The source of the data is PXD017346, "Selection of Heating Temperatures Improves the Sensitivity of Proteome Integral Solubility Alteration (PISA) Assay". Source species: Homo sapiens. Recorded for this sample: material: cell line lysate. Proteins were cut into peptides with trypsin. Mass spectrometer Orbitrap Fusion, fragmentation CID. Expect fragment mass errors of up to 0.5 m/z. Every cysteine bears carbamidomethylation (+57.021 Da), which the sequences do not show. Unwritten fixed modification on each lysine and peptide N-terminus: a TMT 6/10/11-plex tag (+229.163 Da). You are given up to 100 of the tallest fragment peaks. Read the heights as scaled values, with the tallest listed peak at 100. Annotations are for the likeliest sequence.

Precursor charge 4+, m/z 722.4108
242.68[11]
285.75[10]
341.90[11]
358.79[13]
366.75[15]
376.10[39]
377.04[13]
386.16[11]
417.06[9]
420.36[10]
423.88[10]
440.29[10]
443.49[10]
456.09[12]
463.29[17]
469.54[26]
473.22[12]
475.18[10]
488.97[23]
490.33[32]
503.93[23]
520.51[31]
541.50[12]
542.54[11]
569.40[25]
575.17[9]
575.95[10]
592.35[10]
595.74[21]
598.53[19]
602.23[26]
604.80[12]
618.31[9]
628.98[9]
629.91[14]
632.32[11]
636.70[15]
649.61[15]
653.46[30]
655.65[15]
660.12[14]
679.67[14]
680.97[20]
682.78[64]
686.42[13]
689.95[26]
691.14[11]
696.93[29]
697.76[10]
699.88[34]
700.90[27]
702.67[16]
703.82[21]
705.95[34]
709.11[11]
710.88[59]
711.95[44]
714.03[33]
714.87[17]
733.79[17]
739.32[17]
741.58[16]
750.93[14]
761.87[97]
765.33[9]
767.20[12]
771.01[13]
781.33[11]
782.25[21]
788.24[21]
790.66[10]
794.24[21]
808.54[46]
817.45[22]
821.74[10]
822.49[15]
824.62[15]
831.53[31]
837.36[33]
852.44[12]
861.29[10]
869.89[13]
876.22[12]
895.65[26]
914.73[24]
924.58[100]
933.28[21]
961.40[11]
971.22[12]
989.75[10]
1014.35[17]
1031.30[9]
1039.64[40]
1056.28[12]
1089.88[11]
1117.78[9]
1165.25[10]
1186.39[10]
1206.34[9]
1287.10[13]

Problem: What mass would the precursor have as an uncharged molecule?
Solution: M = (m/z − 1.00728) × 4 = 2885.614 Da.

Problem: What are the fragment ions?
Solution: y(1) +K 376.10, y(2) +N 490.33, y(3) +Y 653.46, y(12)++ 876.22, b(3) +ILL 569.40, b(11)++ 761.87, b(17)++ 1117.78, y(6)++ or b(7)++ 520.51, b(7) or y(6) 1039.64, y(1) iso1 377.04

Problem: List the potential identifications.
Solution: ILLLQNDPCLLPEVCLLYNK, confident, 99%

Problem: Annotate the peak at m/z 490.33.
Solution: The ion observed at m/z 490.33 is y(2). It represents the last 2 residues (NK), charge 1+.